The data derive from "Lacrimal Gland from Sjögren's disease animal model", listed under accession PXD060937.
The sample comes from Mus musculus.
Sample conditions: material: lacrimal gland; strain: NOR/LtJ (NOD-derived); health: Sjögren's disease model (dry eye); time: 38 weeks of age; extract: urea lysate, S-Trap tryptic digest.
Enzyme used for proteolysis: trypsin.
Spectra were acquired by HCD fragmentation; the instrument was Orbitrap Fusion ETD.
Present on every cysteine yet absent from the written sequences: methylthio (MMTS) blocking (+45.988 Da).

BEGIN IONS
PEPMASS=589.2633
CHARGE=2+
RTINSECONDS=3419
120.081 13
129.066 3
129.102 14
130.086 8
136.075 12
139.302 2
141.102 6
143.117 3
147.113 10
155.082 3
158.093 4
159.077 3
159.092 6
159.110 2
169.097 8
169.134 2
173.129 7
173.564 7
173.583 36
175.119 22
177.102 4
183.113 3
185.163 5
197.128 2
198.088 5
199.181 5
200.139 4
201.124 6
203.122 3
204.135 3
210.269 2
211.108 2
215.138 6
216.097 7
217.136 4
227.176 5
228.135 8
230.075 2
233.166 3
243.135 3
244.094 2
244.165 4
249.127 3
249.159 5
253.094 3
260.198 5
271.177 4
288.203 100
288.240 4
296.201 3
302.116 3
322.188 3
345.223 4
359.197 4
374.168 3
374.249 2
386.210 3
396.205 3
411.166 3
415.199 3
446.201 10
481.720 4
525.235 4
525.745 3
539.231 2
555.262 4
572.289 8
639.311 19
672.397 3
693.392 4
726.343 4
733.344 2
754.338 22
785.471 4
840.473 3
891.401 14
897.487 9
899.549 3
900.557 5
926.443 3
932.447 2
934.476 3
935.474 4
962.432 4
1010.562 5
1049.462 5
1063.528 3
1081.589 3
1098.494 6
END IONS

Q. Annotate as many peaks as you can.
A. 175.119 y1 +R; 322.188 y2 +F; 639.311 y4 +WM; 754.338 y5 +D; 891.401 y6 +H; 446.201 y6 2+; 962.432 y7 +A; 481.720 y7 2+; 1049.462 y8 +S; 525.235 y8 2+; 129.066 b2 +GA; 216.097 b3 +S; 158.093 y1-NH3; 198.088 b3-H2O; 411.166 int SAHD; 120.081 F immonium; 159.092 W immonium

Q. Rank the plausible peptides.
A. GASAHDWMFR (confidence 99%)

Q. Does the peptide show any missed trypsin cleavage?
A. Missed sites: 0.

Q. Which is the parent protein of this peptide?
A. Branched-chain-amino-acid aminotransferase, mitochondrial (Bcat2, O35855), residues 383 to 392.